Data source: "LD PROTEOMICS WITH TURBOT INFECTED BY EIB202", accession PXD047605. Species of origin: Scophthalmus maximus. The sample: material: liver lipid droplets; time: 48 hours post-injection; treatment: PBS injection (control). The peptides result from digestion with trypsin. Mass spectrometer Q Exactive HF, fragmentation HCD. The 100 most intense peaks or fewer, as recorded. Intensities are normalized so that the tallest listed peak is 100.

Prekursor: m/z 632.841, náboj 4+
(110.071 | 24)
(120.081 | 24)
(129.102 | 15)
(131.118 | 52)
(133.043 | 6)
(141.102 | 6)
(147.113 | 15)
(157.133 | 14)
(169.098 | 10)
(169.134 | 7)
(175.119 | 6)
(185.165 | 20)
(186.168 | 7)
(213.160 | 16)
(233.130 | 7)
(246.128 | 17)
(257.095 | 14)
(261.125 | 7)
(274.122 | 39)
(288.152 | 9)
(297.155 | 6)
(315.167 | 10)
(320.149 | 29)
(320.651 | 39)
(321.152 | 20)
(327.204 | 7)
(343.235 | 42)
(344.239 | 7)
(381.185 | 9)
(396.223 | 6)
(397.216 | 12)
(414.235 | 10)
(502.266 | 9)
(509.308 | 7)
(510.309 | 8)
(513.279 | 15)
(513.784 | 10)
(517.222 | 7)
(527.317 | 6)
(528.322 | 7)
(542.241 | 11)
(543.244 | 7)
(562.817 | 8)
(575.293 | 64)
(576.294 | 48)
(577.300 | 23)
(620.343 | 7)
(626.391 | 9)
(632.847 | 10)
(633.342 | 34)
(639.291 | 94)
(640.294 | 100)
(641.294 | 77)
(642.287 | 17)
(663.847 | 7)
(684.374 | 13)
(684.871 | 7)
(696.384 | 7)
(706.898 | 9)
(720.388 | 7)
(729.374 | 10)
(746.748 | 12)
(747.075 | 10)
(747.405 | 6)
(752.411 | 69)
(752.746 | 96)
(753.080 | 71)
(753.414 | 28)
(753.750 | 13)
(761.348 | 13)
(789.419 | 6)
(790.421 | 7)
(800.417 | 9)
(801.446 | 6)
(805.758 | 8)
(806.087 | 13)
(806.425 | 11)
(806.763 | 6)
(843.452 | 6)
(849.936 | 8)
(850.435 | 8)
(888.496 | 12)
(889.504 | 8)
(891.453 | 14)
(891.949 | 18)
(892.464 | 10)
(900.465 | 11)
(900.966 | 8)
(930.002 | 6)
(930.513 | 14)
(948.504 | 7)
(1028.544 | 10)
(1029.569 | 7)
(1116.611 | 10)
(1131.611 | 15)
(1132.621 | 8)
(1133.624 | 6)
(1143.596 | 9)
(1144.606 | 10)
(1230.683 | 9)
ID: IC(cam)PALDHAALVHVNSMLETIPVK [0.99]
Theoretical neutral mass: 2527.3291 Da | Explained intensity: 33% | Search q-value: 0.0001 | Observed mass: 2527.335 Da
Matched peaks:
imm. H 110.071
y1-H2O 129.102
imm. C(cam) 133.043
y1 147.113
a2 246.128
b2 274.122
y3 343.235
y3 iso1 344.239
y17^3 620.343
y12^2 684.374
y12^2 iso1 684.871
y19^3 696.384
b20^3 729.374
y21^3 752.411
y21^3 iso1 752.746
y21^3 iso2 753.080
y21^3 iso3 753.414
y22^3 805.758
y22^3 iso1 806.087
y22^3 iso2 806.425
y22^3 iso3 806.763
p^3 843.452
y17^2 930.002
y10 1131.611
y10 iso1 1132.621
y10 iso2 1133.624
b11-H2O 1143.596
b11-H2O iso1 1144.606
y11 1230.683
Looks chimeric with: VLNSIVSSLDNIPYGM(ox)R, charge 3, m/z 632.00; its peaks: y1 175.119, b2 213.160, b3 327.204, b4 414.235, b5 527.317, y4 542.241, b6 626.391, y5 639.291